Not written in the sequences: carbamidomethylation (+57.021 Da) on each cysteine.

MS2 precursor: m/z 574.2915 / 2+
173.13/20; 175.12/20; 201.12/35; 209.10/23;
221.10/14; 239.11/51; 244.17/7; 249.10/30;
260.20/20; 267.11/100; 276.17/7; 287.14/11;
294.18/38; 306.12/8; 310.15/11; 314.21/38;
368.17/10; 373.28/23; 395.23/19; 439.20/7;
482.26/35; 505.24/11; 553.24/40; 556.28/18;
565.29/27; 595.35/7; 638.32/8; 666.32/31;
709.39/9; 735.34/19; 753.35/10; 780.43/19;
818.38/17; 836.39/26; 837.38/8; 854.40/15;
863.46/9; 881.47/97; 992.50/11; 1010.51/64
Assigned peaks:
- y2+, 294.18
- y3+, 395.23
- y4+, 482.26
- y5+, 595.35
- y6+, 709.39
- y7+, 780.43
- y8+, 881.47
- y9+, 1010.51
- b2+, 267.11
- b4+, 439.20
- b5+, 553.24
- b6+, 666.32
- b7+, 753.35
- b8+, 854.40
- y2-H2O+, 276.17
- y8-H2O+, 863.46
- y9-H2O+, 992.50
- b2-H2O+, 249.10
- b7-H2O+, 735.34
- b7-H2O++, 368.17
- b8-H2O+, 836.39
- a2+, 239.11
- a6+, 638.32
- prec-H2O++, 565.29
- internal-IS-CO, 173.13
- internal-IS, 201.12
- internal-TAN, 287.14
Candidate: HETANISTFK (confidence 99%)
Theoretical neutral mass: 1146.5669 Da
Mass error: +1.3 ppm
Matched intensity: 78%
Bonds covered: 8 of 9
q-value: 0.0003
Order not shown by the fragments: F9-K10

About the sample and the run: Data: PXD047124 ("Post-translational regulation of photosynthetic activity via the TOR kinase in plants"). The sample under study is from Nicotiana benthamiana. Sample details: material: leaf; treatment: vehicle (DMSO). Enzymatic digestion was performed using trypsin. MS instrument: Q Exactive | fragmentation: HCD.